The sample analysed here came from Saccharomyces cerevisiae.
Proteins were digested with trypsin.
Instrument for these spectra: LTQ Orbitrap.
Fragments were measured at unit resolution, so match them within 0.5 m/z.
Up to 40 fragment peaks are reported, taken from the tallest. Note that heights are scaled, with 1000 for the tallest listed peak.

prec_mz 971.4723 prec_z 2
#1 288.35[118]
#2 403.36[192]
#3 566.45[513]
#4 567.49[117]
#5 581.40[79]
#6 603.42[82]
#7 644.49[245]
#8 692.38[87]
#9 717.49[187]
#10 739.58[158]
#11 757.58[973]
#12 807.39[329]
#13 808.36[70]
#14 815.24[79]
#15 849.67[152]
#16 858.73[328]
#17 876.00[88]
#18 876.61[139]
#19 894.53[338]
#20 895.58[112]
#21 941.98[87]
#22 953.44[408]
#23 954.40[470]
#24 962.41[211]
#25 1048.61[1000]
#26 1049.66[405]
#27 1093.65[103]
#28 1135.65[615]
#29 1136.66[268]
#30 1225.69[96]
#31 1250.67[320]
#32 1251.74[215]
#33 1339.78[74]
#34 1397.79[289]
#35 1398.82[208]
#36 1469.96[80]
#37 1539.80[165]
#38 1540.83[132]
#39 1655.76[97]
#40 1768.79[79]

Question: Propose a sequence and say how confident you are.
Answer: LISC[Carbamidomethyl]AFDSPSFNTVDLR 99%

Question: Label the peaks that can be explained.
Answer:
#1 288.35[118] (y2)
#2 403.36[192] (y3)
#3 566.45[513] (?)
#4 567.49[117] (?)
#5 581.40[79] (?)
#6 603.42[82] (y5)
#7 644.49[245] (?)
#8 692.38[87] (b6)
#9 717.49[187] (y6)
#10 739.58[158] (?)
#11 757.58[973] (?)
#12 807.39[329] (b7)
#13 808.36[70] (b7 isotope)
#14 815.24[79] (y14 2+)
#15 849.67[152] (y15-H2O 2+)
#16 858.73[328] (y15 2+)
#17 876.00[88] (?)
#18 876.61[139] (b8-H2O)
#19 894.53[338] (b8)
#20 895.58[112] (b8 isotope)
#21 941.98[87] (?)
#22 953.44[408] (?)
#23 954.40[470] (?)
#24 962.41[211] (parent-H2O 2+)
#25 1048.61[1000] (y9)
#26 1049.66[405] (y9 isotope)
#27 1093.65[103] (?)
#28 1135.65[615] (y10)
#29 1136.66[268] (y10 isotope)
#30 1225.69[96] (b11)
#31 1250.67[320] (y11)
#32 1251.74[215] (y11 isotope)
#33 1339.78[74] (b12)
#34 1397.79[289] (y12)
#35 1398.82[208] (y12 isotope)
#36 1469.96[80] (?)
#37 1539.80[165] (b14)
#38 1540.83[132] (b14 isotope)
#39 1655.76[97] (?)
#40 1768.79[79] (?)

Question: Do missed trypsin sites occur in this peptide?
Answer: None.